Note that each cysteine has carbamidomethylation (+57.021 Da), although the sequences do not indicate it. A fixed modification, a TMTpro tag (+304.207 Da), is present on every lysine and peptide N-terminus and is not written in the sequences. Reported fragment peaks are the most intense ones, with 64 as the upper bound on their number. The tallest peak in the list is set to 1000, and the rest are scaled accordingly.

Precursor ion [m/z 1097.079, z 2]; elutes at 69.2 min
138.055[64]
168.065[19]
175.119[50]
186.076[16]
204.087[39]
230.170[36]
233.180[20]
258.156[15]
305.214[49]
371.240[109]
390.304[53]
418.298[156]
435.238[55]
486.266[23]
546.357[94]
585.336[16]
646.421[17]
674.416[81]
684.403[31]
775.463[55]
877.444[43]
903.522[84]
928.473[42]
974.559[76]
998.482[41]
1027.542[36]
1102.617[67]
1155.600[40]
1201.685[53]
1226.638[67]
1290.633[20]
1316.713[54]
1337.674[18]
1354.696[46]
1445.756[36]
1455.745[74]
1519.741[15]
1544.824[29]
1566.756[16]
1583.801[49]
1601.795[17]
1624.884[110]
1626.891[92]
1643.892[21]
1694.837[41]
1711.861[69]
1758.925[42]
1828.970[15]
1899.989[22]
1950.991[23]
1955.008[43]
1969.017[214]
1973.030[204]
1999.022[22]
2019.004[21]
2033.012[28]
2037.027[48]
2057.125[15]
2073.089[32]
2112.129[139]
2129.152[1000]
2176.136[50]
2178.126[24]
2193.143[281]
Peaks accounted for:
175.12: y1+
258.16: y2-CH4SO+
305.21: cleaved tag
371.24: y3-CH4SO+
390.30: a1+
418.30: b1+
435.24: y3+
486.27: y4-CH4SO+
546.36: b2+
585.34: y5-CH4SO+
646.42: a3+
674.42: b3+
684.40: y6-CH4SO+
775.46: b4+
877.44: y7+
903.52: b5+
928.47: y8-CH4SO+
974.56: b6+
1027.54: y9-CH4SO+
1102.62: b7+
1155.60: y10-CH4SO+
1201.69: b8+
1226.64: y11-CH4SO+
1290.63: y11+
1316.71: b9+
1354.70: y12-CH4SO+
1445.76: b10+
1455.75: y13-CH4SO+
1519.74: y13+
1544.82: b11+
1583.80: y14-CH4SO+
1643.89: b12+
1711.86: y15-CH4SO+
1758.93: b13+
2193.14: precursor+
Proposed sequence: LQQTQAQVDEVVDIM[+15.9949]R (confidence 0.99)
Mods: oxidation on M15; Calculated monoisotopic mass: 2192.1432 Da; Backbone bonds with an ion: 14 of 15; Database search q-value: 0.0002; From protein: Vesicle-associated membrane protein 2 (Vamp2, P63045); Residues: 32-47; Species: Rattus norvegicus; Precursor neutral mass: 2192.143 Da; Stretches of unproven order: I14-M15

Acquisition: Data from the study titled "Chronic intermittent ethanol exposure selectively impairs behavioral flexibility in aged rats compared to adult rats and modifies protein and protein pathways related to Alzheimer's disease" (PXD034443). The sample is from Rattus norvegicus. Experimental condition: material: hippocampus; time: aged (70 weeks old at start); tmt mix: ethanol gavage and water gavage rats; fraction: 17. Cleavage enzyme: trypsin. Instrument: Q Exactive HF.